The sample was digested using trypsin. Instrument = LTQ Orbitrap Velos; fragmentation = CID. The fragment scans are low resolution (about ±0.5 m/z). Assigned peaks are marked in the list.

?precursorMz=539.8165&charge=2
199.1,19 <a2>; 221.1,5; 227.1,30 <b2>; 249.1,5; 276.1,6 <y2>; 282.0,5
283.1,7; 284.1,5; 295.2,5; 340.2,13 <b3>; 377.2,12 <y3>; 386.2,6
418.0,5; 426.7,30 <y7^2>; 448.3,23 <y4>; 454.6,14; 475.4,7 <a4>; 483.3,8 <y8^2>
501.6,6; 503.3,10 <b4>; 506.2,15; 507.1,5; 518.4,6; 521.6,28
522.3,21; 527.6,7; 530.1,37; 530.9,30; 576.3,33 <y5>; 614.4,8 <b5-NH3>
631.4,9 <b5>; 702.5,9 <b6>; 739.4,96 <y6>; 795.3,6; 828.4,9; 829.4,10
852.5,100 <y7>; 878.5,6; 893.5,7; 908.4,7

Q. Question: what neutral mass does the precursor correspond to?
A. Using (m/z − 1.00728) × 2, the mass is 1077.618 Da.

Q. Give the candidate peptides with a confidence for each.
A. LLIYQATTR (very strong)